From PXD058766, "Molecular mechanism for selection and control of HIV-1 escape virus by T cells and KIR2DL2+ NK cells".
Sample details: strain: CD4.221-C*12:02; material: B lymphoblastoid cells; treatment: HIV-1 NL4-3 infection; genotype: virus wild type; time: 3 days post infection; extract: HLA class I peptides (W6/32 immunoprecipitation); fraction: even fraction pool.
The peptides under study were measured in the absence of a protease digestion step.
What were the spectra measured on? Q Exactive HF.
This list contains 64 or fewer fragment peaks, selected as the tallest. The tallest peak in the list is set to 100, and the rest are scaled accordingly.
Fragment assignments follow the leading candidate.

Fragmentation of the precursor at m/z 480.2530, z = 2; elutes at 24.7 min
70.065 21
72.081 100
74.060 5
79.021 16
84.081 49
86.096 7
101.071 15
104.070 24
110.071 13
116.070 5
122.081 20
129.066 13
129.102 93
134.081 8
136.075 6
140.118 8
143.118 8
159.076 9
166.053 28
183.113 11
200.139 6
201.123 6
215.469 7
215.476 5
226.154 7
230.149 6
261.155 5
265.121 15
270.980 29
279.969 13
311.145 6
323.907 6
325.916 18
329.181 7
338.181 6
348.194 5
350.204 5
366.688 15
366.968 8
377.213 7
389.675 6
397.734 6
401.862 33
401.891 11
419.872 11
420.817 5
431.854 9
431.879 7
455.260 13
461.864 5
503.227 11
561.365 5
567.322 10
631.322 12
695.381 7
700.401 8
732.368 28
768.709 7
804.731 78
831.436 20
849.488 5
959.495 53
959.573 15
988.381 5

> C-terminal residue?
Methionine, symbol M.

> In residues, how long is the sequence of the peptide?
The peptide is 9 residues long.

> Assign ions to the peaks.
{"y1": 166.053, "y2": 265.121, "y4": 503.227, "y5": 631.322, "y6": 732.368, "y6^2": 366.688, "y7": 831.436, "b2": 129.066, "b4": 329.181, "b7": 695.381, "b7^2": 348.194, "y2-CH4SO": 201.123, "y3-CH4SO": 338.181, "y5-CH4SO": 567.322, "a2": 101.071, "a3": 200.139, "prec": 959.495, "Imm-V": 72.081, "Imm-T": 74.060, "Imm-K-NH3": 84.081, "Imm-H": 110.071}

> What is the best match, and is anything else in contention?
GAVTKTHVM[Oxidation] [0.99]

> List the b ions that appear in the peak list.
b2, b4 and b7.

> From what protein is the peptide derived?
WASH complex subunit 1 (WASHC1, A8K0Z3, Homo sapiens), residues 194 to 202; number of other genes with the same peptide: 4.

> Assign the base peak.
Identity of m/z 72.081: Imm-V - the immonium ion of valine.